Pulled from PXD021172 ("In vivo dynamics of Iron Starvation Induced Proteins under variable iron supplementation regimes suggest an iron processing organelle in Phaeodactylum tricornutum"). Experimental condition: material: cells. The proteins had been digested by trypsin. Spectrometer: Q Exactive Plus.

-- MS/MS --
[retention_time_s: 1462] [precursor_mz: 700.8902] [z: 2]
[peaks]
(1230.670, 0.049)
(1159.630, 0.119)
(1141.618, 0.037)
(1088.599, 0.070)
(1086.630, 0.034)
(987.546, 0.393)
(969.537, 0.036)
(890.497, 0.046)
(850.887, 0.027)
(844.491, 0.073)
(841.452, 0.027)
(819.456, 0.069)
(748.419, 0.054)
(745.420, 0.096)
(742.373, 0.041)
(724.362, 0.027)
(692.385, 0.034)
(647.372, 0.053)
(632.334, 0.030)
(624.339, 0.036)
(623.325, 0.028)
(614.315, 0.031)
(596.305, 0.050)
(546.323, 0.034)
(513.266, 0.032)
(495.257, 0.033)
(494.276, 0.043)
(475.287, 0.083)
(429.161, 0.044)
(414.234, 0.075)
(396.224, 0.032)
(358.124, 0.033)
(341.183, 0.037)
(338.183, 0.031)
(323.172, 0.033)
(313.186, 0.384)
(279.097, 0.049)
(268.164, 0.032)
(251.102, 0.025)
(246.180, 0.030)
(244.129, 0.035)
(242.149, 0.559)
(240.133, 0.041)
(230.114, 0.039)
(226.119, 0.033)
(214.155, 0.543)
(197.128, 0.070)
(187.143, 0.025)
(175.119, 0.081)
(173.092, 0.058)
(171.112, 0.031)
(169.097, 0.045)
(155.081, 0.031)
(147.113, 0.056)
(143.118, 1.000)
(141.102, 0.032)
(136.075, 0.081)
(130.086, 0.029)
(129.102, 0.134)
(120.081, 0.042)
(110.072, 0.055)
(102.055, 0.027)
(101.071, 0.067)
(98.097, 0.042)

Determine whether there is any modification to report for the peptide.
Yes. On the peptide: carbamidomethylation on the N-terminus.

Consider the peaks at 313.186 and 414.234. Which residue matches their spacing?
The gap comes to 101.048. The residue that fits is threonine (T), residue mass 101.048.

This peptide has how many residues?
Peptide length = 14 residues.

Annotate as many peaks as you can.
a1 143.118, b2 242.149, a2 214.155, y10 987.546, b3 313.186, y1-H2O 129.102, y12 1159.630, y4 475.287, b4 414.234, y11 1088.599, y8 819.456, imm. Q 101.071, int(AT) 173.092, y1 147.113, y7 748.419, y6 647.372, y13 1230.670, y9 890.497, int(PA) 169.097, y10^2 494.276, int(PAA) 240.133, int(TQ) 230.114, int(AATP) 341.183, y12-H2O 1141.618, y10-H2O 969.537, int(AAT) 244.129, y5 546.323, int(AAT-H2O) 226.119, int(PA-CO) 141.102, int(PAATTA) 513.266, b4-H2O 396.224, int(AT-H2O) 155.081, b1 171.112, y2 246.180, y1-NH3 130.086

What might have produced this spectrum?
#1 [+57.0215]-IAATPAATTATQVK, probable, 85%

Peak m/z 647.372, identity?
The peak at m/z 647.372 is y6: the last 6 residues (TATQVK), charge 1+.

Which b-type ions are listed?
b1, b2, b3 and b4.

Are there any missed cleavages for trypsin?
Missed cleavages: none.

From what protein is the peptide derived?
Uncharacterized protein (PTTT1_LOCUS9472, A0A8J9TG14), residues 258 to 271.